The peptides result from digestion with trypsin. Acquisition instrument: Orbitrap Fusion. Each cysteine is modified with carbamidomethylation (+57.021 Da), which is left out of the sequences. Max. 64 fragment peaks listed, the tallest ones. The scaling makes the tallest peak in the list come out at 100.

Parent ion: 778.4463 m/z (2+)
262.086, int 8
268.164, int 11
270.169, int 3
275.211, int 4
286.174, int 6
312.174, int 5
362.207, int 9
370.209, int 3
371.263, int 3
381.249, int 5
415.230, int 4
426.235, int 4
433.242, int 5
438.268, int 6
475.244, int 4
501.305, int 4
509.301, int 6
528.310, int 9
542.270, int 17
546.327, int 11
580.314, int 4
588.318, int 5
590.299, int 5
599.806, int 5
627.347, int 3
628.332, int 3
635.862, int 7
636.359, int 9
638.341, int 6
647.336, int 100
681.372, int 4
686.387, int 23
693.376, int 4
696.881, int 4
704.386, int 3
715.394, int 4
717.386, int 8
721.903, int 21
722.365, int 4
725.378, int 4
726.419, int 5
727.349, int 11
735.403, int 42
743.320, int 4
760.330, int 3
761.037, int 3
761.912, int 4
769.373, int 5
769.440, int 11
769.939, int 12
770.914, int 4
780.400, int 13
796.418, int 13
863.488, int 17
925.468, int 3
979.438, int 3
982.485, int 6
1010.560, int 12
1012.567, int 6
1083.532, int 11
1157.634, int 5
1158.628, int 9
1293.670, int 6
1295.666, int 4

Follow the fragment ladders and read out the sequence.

For the precursor at m/z 778.4463 in charge state 2+, the neutral mass is 1554.878 Da.

Here is the y series, read from the C-terminus and starting from water plus a proton (19.018):
y2 275.211: +256.193 = perhaps K + K
y3 438.268: +163.057 = Y
y4 509.301: +71.033 = A
y5 638.341: +129.040 = E
y6 735.403: +97.062 = P
y7 863.488: +128.085 = K
y8 1010.560: +147.072 = F
y9 1157.634: +147.074 = F
Spacing between the final y ion and MH+: 398.25 = unidentified residues

b series, N-terminal residue first, counted from a proton (1.007):
b 286.174: +285.167 = perhaps V + W (order unknown)
b 546.327: +260.153 = perhaps F + L/I (order unknown)

From b 286.174, y 1157.634 and the neutral mass: 113.08 = L/I

Sequence with mass gaps: [gap 285.167]LFFKPEAY[gap 256.193]. Any L could be I.

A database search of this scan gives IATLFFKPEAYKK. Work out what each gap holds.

- IAT: calculated 285.169, observed 285.167
- KK: calculated 256.190, observed 256.193
Whole peptide: calculated 1554.881 Da, measured 1554.878.

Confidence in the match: confident, 99%
Peak assignments: b3-H2O at 268.164, y2 at 275.211, b3 at 286.174, int. TLF at 362.207, b4-H2O at 381.249, int. KPEA at 426.235, int. ATLF at 433.242, y3 at 438.268, y4 at 509.301, b5-H2O at 528.310, b5 at 546.327, y10-NH3(2+) at 627.347, y10(2+) at 635.862, y10(2+) iso1 at 636.359, y5 at 638.341, y11(2+) at 686.387, b12-NH3(2+) at 696.881, y6-H2O at 717.386, y12(2+) at 721.903, y6 at 735.403, precursor-H2O(2+) at 769.440, precursor-NH3(2+) at 769.939, y7 at 863.488, y8 at 1010.560, y9 at 1157.634